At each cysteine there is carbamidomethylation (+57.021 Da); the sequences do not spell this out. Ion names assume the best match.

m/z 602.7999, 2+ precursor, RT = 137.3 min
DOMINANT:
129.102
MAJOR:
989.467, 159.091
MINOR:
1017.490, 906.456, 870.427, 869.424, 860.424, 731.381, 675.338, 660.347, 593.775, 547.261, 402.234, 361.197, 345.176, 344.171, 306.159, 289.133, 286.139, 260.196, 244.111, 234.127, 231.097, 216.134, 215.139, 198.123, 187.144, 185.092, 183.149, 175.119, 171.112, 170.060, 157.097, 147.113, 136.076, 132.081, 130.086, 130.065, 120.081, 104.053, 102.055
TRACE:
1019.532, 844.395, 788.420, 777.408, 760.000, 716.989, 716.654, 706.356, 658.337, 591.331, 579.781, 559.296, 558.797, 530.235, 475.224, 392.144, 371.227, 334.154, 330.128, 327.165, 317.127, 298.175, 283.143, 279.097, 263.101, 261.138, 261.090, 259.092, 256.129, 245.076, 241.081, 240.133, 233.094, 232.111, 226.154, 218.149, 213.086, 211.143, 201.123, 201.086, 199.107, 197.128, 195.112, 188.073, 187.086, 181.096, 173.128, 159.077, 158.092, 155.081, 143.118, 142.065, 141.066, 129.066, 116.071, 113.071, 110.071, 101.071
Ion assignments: 175.119 (y(1) +R); 361.197 (y(2) +W); 547.261 (y(4) +GE); 660.347 (y(5) +I); 731.381 (y(6) +A); 860.424 (y(7) +E); 989.467 (y(8) +E); 216.134 (b(2) +SK); 345.176 (b(3) +E); 658.337 (b(6) +EAI); 844.395 (b(8) +GE); 158.092 (y(1)-NH3); 344.171 (y(2)-NH3); 530.235 (y(4)-NH3); 198.123 (b(2)-H2O); 199.107 (b(2)-NH3); 327.165 (b(3)-H2O); 330.128 (int EEA); 102.055 (E immonium); 159.091 (W immonium)
Call: SKEEAIGEWR (0.99)
Chemical formula: C52H81N15O18
Theoretical neutral mass: 1203.5884 Da
Matched intensity: 27%
Bonds covered: 7 of 9

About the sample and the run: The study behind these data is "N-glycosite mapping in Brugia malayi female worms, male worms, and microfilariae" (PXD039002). Derived from Brugia malayi. Sample details: material: whole worms; time: adult male; treatment: PNGase F deglycosylation in 18O water; extract: total tryptic peptides (no enrichment). The peptides come from proteins digested with trypsin. Acquisition instrument: Q Exactive.